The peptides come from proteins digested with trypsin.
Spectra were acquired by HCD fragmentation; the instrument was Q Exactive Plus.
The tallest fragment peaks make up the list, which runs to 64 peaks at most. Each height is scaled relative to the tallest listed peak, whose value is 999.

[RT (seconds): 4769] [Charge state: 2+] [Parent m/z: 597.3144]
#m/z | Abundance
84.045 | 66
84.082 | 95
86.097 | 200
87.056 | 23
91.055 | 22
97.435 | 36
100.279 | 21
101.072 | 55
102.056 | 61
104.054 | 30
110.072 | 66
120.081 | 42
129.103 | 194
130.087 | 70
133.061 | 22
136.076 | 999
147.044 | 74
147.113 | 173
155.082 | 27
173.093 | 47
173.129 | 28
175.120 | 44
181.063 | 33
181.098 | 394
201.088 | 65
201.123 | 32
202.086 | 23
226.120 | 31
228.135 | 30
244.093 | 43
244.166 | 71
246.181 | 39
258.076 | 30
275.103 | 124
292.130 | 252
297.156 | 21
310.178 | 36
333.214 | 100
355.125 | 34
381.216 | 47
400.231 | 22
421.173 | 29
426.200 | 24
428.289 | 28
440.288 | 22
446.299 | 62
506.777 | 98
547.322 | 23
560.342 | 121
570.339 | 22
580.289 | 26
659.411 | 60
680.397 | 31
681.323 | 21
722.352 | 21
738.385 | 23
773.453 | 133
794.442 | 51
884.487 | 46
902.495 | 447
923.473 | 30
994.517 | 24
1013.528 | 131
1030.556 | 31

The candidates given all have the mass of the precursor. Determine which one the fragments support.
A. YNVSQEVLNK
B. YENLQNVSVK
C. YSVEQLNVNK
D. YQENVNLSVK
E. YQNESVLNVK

It is D, YQENVNLSVK.

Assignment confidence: secure, 99%
Explained peaks:
m/z 84.045: immonium E-H2O
m/z 84.082: immonium K-NH3
m/z 86.097: immonium L/I
m/z 87.056: immonium N
m/z 101.072: immonium Q
m/z 102.056: immonium E
m/z 129.103: y1-H2O
m/z 130.087: y1-NH3
m/z 136.076: immonium Y
m/z 147.113: y1
m/z 173.129: internal LS-CO
m/z 201.123: internal LS
m/z 228.135: internal NL
m/z 244.093: internal EN
m/z 246.181: y2
m/z 275.103: b2-NH3
m/z 292.130: b2
m/z 333.214: y3
m/z 421.173: b3
m/z 428.289: y4-H2O
m/z 446.299: y4
m/z 506.777: y9-H2O^2
m/z 560.342: y5
m/z 659.411: y6
m/z 773.453: y7
m/z 884.487: y8-H2O
m/z 902.495: y8
m/z 1013.528: y9-NH3
m/z 1030.556: y9